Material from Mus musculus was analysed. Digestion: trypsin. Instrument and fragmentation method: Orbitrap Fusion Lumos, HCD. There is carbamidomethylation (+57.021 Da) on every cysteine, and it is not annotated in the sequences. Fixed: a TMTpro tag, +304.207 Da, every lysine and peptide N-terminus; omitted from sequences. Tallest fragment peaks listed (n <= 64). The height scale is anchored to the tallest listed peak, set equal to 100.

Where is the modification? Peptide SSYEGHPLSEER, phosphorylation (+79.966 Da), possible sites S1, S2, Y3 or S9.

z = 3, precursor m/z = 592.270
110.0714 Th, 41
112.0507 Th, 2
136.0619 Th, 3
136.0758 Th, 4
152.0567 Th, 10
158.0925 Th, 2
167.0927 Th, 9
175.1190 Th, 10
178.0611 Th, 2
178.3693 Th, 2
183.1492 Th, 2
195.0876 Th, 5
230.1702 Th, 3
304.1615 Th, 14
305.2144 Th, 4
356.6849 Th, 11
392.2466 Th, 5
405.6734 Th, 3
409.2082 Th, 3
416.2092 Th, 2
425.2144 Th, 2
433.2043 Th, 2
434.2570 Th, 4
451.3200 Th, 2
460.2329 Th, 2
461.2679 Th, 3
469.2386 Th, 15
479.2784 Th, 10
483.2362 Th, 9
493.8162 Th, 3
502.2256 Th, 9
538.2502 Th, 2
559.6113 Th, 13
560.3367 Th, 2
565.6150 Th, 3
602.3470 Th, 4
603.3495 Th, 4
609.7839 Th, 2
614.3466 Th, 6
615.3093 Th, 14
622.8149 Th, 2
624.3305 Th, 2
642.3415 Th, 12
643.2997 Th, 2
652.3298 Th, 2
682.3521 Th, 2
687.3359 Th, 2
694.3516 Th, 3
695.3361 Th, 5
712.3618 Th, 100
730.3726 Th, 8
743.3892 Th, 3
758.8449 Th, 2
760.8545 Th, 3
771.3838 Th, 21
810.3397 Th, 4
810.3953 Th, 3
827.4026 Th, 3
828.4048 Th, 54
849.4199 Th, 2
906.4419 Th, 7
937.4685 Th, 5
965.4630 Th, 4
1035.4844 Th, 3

b3 at 642.3415, b4 at 771.3838 and b5 at 828.4048 will fit S9 but will not fit Y3. Supporting ion data: b3 at 642.3415, b4 at 771.3838 and b5 at 828.4048. Fit: S9, not S2. Compatible with b3 at 642.3415, b4 at 771.3838 and b5 at 828.4048: S9. Not compatible: S1. Site = S9; peptide = SSYEGHPLS[+79.9663]EER.

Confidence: high
Assignments: 110.0714: Imm-H, 136.0758: Imm-Y, 158.0925: y1-NH3, 167.0927: internal GH-CO, 175.1190: y1, 195.0876: internal GH, 304.1615: y2, 305.2144: cleaved tag, 356.6849: y6-H3PO4++, 392.2466: b1, 405.6734: y6++, 425.2144: y7-H3PO4++, 433.2043: y3, 461.2679: b2-H2O, 479.2784: b2, 483.2362: b6++, 502.2256: y4-H3PO4, 559.6113: parent-H3PO4+++, 614.3466: a3, 615.3093: y5-H3PO4, 622.8149: b9-H3PO4++, 624.3305: b3-H2O, 642.3415: b3, 643.2997: y11-H3PO4++, 687.3359: b10-H3PO4++, 712.3618: y6-H3PO4, 743.3892: a4, 771.3838: b4, 810.3397: y6, 810.3953: b5-H2O, 828.4048: b5, 849.4199: y7-H3PO4, 906.4419: y8-H3PO4, 937.4685: a6, 965.4630: b6, 1035.4844: y9-H3PO4